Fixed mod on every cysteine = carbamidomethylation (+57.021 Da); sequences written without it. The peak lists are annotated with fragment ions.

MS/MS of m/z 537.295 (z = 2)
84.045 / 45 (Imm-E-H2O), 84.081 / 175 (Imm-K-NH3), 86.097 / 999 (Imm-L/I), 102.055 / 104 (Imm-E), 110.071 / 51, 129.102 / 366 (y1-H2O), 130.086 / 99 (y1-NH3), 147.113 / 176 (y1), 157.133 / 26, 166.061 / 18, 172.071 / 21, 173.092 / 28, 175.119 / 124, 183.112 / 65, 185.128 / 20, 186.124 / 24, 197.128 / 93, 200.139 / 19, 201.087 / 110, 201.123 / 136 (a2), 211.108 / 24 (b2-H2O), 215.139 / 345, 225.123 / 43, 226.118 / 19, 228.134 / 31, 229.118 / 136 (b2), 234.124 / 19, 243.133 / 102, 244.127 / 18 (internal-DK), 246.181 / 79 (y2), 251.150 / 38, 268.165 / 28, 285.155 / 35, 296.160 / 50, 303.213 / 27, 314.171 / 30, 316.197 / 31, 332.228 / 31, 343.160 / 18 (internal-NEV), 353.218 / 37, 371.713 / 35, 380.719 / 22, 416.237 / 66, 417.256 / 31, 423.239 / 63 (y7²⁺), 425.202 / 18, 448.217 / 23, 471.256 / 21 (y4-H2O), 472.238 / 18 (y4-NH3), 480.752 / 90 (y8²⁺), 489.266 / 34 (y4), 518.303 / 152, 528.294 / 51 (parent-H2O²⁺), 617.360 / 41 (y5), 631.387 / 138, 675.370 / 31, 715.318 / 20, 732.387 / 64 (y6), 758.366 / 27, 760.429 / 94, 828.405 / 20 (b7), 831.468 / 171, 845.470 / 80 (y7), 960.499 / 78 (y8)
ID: IDLDKNEVK
Est. probability: 0.99
PTMs: none
Molecular formula: C46H80N12O17
Theoretical neutral mass: 1072.5764 Da
Explained intensity: 56%
Bond coverage: 7 of 8
Species: Acetivibrio thermocellus
Order not shown by the fragments: N6-E7

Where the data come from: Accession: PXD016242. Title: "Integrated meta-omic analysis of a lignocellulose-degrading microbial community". The sample: organism: SEM1b microbial consortium (Ruminiclostridium thermocellum, Coprothermobacter proteolyticus, Methanothermobacter thermautotrophicus and others); material: cells from culture; medium: spruce cellulose medium; time: 18 h. Proteins were subjected to digestion with trypsin. Instrument: Q Exactive (fragmentation by HCD).